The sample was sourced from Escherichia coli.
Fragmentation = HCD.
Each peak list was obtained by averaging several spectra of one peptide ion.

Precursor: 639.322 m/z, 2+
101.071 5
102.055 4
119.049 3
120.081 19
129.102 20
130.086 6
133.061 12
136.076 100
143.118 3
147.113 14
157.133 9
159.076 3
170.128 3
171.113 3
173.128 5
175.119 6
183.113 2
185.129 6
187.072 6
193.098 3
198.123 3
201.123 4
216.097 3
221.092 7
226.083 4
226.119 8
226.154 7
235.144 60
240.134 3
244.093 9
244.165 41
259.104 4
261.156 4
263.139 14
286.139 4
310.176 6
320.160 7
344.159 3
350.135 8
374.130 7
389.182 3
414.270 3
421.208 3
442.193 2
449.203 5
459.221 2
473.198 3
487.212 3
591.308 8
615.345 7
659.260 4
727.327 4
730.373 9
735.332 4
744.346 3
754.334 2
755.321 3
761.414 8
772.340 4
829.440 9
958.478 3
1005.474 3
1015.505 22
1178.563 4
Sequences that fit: {"VYGEVDSNGIPK": 0.99}
Molecular formula: C56H88N14O20; Theoretical neutral mass: 1276.6299 Da; Explained intensity: 69%; Bond coverage: 9 of 11; Protein match: Cadaverine/lysine antiporter (cadB, P0AAE8); Position in protein: 309-320; Taxon: Escherichia coli
Identified fragments:
101.071 5 ?
102.055 4 imm(E)
119.049 3 ?
120.081 19 ?
129.102 20 y1-H2O
130.086 6 y1-NH3
133.061 12 ?
136.076 100 imm(Y)
143.118 3 int. GI-CO
147.113 14 y1
157.133 9 ?
159.076 3 int. GE-CO
170.128 3 ?
171.113 3 int. GI
173.128 5 ?
175.119 6 ?
183.113 2 ?
185.129 6 ?
187.072 6 int. GE
193.098 3 int. YG-CO
198.123 3 ?
201.123 4 ?
216.097 3 ?
221.092 7 int. YG
226.083 4 ?
226.119 8 ?
226.154 7 y2-H2O
235.144 60 a2
240.134 3 ?
244.093 9 ?
244.165 41 y2
259.104 4 int. SNG
261.156 4 ?
263.139 14 b2
286.139 4 int. GEV
310.176 6 ?
320.160 7 b3
344.159 3 ?
350.135 8 int. YGE
374.130 7 int. DSNG
389.182 3 ?
414.270 3 y4
421.208 3 a4
442.193 2 ?
449.203 5 b4
459.221 2 ?
473.198 3 ?
487.212 3 ?
591.308 8 ?
615.345 7 y6
659.260 4 ?
727.327 4 ?
730.373 9 y7
735.332 4 ?
744.346 3 ?
754.334 2 ?
755.321 3 ?
761.414 8 ?
772.340 4 ?
829.440 9 y8
958.478 3 y9
1005.474 3 ?
1015.505 22 y10
1178.563 4 y11